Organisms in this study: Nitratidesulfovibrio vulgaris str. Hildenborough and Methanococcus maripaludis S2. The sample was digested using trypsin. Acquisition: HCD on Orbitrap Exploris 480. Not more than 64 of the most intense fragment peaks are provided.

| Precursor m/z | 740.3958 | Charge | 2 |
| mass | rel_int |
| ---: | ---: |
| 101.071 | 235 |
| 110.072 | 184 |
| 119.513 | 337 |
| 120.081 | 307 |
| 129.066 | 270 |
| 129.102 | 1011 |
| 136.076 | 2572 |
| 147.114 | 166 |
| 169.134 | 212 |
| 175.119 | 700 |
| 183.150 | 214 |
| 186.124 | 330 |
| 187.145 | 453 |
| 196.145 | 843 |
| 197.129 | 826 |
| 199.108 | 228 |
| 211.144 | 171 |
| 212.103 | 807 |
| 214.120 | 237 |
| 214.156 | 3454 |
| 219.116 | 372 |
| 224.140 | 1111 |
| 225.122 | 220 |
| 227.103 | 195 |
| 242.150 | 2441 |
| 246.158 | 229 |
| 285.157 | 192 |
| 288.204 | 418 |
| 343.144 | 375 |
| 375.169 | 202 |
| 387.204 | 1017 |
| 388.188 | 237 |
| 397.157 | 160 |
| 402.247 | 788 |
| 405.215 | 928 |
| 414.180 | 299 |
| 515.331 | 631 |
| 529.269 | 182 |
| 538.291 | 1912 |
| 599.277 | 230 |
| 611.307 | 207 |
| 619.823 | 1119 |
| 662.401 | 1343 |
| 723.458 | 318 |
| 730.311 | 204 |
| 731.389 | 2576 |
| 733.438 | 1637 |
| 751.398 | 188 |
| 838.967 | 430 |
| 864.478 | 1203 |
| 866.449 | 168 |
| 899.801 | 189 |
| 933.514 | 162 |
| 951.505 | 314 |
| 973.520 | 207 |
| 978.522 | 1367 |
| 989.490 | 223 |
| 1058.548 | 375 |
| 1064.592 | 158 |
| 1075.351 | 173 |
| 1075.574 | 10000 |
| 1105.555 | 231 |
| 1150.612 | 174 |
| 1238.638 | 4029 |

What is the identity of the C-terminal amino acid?
Arginine, written R.

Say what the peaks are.
175.119 is y1 | 246.158 is y2 | 402.247 is y4 | 515.331 is y5 | 662.401 is y6 | 733.438 is y7 | 864.478 is y8 | 978.522 is y9 | 1075.574 is y10 | 538.291 is y10^2 | 1238.638 is y11 | 619.823 is y11^2 | 242.150 is b2 | 405.215 is b3 | 1058.548 is y10-NH3 | 611.307 is y11-NH3^2 | 224.140 is b2-H2O | 225.122 is b2-NH3 | 387.204 is b3-H2O | 388.188 is b3-NH3 | 101.071 is a1 | 214.156 is a2 | 731.389 is precursor-H2O^2 | 212.103 is int. PN | 343.144 is int. PNM | 375.169 is int. YPN | 414.180 is int. PNMA | 120.081 is imm F | 136.076 is imm Y

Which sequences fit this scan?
{"QIYPNMAFLGVAR": "99%"}

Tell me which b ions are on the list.
b2 and b3.

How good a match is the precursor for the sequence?
The computed m/z is 740.3925; the error is therefore +4.5 ppm.

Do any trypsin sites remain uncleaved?
No, none.

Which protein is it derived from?
ATP/GTP-binding site motif A (P-loop):Small GTP-binding protein domain (MMP0901, Q6LYT6, Methanococcus maripaludis), residues 149 to 161.